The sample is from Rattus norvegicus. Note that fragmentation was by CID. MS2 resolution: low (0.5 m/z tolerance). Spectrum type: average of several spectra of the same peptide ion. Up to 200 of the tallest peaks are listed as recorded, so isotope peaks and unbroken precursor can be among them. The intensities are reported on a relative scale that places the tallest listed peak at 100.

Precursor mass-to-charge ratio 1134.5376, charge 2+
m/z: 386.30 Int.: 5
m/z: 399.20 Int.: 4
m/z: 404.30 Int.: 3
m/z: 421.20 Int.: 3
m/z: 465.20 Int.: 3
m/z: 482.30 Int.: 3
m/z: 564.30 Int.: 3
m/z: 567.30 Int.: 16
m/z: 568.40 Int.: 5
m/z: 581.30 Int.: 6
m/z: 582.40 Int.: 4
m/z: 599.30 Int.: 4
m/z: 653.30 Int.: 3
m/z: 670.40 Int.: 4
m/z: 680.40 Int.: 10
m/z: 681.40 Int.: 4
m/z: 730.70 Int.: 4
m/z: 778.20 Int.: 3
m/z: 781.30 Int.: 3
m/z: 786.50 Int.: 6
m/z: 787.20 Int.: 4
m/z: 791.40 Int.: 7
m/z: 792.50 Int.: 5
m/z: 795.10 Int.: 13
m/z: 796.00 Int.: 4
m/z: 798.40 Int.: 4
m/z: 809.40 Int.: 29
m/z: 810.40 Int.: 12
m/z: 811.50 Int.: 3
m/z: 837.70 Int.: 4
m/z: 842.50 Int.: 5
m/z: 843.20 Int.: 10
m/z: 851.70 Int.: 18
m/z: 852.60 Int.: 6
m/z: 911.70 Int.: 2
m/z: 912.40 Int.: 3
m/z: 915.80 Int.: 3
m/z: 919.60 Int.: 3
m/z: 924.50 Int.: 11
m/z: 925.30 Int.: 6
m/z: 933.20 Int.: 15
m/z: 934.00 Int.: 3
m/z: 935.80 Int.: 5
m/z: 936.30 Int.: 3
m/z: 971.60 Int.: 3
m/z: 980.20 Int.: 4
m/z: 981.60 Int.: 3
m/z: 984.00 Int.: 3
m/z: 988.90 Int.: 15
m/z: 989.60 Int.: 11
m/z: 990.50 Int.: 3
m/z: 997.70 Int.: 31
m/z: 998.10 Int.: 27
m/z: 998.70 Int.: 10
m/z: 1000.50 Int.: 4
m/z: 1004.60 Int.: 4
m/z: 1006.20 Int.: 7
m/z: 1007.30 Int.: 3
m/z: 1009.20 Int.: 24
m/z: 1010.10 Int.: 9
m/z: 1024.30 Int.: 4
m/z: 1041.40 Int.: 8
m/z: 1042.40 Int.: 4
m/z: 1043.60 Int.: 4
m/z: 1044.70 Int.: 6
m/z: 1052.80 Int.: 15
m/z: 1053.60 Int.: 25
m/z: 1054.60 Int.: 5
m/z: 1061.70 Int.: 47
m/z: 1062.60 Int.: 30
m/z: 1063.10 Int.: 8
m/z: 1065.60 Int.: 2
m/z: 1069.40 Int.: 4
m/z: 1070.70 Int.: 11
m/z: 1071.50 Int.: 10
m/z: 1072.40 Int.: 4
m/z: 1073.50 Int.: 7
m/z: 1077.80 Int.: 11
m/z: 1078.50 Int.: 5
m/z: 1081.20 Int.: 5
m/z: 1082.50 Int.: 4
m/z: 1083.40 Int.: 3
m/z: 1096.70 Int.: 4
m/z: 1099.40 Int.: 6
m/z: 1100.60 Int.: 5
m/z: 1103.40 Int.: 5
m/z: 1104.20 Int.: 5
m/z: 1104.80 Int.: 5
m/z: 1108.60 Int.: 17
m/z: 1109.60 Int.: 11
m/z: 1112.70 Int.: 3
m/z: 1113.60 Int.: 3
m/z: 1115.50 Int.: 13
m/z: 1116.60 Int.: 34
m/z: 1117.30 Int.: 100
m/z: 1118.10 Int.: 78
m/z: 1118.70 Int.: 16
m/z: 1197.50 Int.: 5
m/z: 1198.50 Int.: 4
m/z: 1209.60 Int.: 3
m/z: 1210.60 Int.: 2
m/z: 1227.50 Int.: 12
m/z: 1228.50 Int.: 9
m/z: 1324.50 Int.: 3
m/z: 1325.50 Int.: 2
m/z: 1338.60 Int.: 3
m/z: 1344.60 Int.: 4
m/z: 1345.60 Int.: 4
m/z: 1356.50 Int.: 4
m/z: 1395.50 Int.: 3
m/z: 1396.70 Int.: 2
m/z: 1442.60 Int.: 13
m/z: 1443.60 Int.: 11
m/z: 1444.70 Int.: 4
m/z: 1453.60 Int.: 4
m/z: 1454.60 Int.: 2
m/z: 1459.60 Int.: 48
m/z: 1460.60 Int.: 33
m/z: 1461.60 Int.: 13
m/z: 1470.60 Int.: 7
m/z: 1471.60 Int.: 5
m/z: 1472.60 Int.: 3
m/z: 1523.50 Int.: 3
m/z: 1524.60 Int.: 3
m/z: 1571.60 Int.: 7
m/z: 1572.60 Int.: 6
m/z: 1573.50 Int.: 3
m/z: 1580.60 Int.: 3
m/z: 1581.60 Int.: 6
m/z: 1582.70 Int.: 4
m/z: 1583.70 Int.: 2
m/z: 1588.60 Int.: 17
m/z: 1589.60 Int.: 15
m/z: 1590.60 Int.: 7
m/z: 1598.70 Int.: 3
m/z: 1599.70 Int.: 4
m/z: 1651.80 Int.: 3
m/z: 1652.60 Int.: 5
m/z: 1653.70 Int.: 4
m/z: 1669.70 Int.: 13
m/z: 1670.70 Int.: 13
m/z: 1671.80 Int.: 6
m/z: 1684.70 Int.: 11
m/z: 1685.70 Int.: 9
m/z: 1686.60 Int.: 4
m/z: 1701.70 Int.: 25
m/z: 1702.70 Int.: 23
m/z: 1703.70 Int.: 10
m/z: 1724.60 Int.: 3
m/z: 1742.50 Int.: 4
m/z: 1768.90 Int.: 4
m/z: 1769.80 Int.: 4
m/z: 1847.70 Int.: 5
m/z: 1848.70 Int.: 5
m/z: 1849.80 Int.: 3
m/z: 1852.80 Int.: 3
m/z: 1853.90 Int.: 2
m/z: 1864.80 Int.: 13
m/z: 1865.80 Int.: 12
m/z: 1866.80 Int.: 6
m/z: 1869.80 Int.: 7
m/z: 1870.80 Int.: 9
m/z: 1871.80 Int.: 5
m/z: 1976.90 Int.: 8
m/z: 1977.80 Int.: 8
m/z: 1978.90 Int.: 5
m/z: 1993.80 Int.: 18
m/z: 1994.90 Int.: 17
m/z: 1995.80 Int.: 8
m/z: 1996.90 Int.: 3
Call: NHFTVAQNERFDEIYEQK
Match confidence: high
Next best: -
Mods: none
Calculated monoisotopic mass: 2267.0607 Da
Bonds covered: 15 of 17
Species: Rattus norvegicus
Stretches of unproven order: N1-H2, T4-V5
Fragment matches: b12 = 1459.60 | b17++ = 1061.70 | b12 M+1 = 1460.60 | b16++ = 997.70 | y6 = 809.40 | b14 = 1701.70 | y16++ = 1009.20 | b14 M+1 = 1702.70 | b16 = 1993.80 | b13 = 1588.60 | b16 M+1 = 1994.90 | y4 = 567.30 | b13 M+1 = 1589.60 | y13 M+1 = 1670.70 | b12-NH3 = 1442.60 | y13 = 1669.70 | b15 = 1864.80 | b15 M+1 = 1865.80 | y9 = 1227.50 | y6 M+1 = 810.40 | b12-NH3 M+1 = 1443.60 | b14-NH3 = 1684.70 | y7 = 924.50 | y5 = 680.40 | b14-NH3 M+1 = 1685.70 | y9 M+1 = 1228.50 | y15 M+1 = 1870.80 | b16-NH3 M+1 = 1977.80 | b16-NH3 = 1976.90 | b9 = 1041.40 | y15 = 1869.80 | y11 = 1470.60 | b13-NH3 = 1571.60 | b5-H2O = 581.30 | y12-NH3 = 1581.60 | b13-NH3 M+1 = 1572.60 | b15-NH3 = 1847.70 | y11 M+1 = 1471.60 | b15-NH3 M+1 = 1848.70 | b10 = 1197.50 | y4 M+1 = 568.40 | b11 = 1344.60 | b9-NH3 = 1024.30 | b9 M+1 = 1042.40 | b11 M+1 = 1345.60 | y5 M+1 = 681.40 | b7 = 798.40 | b3 = 399.20 | b10 M+1 = 1198.50 | b5 = 599.30 | y12-NH3 M+1 = 1582.70 | y12 M+1 = 1599.70 | y10 = 1356.50 | y11-NH3 = 1453.60 | y12 = 1598.70 | y10-H2O = 1338.60 | b7-NH3 = 781.30 | y15-NH3 = 1852.80 | b8 = 912.40 | b6-NH3 = 653.30 | y9-H2O = 1209.60 | y11-NH3 M+1 = 1454.60 | y15-NH3 M+1 = 1853.90